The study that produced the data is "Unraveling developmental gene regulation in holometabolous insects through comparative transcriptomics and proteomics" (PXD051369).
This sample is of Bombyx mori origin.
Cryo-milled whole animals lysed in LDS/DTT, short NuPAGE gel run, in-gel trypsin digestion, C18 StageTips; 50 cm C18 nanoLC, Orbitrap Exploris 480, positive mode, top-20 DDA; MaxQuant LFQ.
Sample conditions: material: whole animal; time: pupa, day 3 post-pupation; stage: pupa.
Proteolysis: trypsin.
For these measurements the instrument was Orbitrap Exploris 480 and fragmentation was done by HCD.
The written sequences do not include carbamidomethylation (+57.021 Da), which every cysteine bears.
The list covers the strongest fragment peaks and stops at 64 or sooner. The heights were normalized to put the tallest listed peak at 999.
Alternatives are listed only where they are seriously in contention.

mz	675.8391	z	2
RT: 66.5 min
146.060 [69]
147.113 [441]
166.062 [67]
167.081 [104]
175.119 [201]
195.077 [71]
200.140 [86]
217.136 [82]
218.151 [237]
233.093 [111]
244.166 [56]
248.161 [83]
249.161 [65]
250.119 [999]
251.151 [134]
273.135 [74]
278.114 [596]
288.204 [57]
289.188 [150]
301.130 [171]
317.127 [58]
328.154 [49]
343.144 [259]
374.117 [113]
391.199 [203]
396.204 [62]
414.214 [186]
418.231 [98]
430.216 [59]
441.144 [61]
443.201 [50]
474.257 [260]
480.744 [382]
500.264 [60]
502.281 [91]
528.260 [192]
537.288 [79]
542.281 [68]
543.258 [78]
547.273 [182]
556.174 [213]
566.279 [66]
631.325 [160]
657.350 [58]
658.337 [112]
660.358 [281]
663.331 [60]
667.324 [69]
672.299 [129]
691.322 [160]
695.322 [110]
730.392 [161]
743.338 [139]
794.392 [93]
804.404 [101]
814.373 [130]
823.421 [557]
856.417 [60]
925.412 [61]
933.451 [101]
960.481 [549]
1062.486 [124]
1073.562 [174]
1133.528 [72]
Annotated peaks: {"147.113": "y1", "218.151": "y2", "289.188": "y3", "418.231": "y4", "547.273": "y5", "660.358": "y6", "823.421": "y7", "960.481": "y8", "480.744": "y8^2", "1073.562": "y9", "537.288": "y9^2", "278.114": "b2", "391.199": "b3", "528.260": "b4", "691.322": "b5", "804.404": "b6", "933.451": "b7", "1062.486": "b8", "1133.528": "b9", "200.140": "y2-H2O", "250.119": "a2", "500.264": "a4", "663.331": "a5", "667.324": "precursor-NH3^2", "251.151": "IH internal", "273.135": "HY-CO internal", "301.130": "HY internal", "414.214": "YIH internal", "543.258": "HYIE internal"}
Possible peptides:
- NYIHYIEEAAK	very high
Modifications: none
Monoisotopic mass: 1349.6616 Da
Intensity explained: 65%
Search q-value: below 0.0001
Protein match: CN hydrolase domain-containing protein (A0A8R2AS38)
Organism: Bombyx mori
Neutral mass: 1349.664 Da